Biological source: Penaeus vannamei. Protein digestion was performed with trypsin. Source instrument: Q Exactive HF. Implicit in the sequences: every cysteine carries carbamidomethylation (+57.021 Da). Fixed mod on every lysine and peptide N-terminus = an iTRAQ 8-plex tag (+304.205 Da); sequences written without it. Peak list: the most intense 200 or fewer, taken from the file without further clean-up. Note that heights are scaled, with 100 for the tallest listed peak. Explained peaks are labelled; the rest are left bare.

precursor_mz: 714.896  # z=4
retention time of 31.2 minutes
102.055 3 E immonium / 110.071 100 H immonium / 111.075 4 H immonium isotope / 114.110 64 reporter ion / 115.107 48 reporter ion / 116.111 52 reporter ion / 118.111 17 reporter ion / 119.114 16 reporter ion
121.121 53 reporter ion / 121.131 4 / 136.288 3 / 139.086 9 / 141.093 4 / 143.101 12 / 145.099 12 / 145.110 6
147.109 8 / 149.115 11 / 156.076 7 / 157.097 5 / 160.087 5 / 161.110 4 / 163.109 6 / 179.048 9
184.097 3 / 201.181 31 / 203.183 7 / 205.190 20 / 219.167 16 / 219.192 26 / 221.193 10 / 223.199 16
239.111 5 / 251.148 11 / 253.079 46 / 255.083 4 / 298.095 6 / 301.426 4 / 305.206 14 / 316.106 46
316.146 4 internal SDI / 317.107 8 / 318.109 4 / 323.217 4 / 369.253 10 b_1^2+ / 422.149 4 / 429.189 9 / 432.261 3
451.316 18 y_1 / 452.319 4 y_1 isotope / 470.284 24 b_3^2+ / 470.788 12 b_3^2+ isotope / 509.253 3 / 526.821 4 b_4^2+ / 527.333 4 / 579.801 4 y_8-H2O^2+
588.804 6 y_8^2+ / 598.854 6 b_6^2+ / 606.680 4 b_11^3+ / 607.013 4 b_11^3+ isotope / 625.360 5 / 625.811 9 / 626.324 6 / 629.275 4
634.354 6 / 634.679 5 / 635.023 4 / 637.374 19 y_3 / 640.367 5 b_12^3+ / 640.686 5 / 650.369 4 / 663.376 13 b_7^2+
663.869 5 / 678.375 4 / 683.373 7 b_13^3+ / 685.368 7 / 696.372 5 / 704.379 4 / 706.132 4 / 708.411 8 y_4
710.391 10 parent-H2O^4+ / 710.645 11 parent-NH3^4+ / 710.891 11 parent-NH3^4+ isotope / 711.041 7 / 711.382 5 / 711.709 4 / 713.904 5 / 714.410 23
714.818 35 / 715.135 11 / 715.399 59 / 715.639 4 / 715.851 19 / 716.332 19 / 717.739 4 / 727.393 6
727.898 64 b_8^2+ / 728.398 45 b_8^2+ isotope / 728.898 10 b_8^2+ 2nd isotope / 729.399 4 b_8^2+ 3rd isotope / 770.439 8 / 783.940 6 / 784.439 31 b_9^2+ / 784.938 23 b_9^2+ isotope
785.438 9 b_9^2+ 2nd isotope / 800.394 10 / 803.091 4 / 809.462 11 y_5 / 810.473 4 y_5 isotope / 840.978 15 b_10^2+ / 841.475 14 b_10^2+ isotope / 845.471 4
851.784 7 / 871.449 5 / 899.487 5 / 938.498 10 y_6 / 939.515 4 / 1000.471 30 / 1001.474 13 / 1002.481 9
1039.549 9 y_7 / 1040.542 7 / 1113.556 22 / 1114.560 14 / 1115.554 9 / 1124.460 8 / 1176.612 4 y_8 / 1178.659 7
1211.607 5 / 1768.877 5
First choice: KSDIGSEEIIHTETAGEK 0.99
Modifications: only the fixed ones; Theoretical neutral mass: 2855.5644 Da; Bond coverage: 14 of 17; Protein match: Putative HIG1 domain family member 2A, mitochondrial (C7M84_006104, A0A3R7P4R5); Protein's organism: Penaeus vannamei; Precursor neutral mass: 2855.555 Da; Cleavage: one end was not made by the enzyme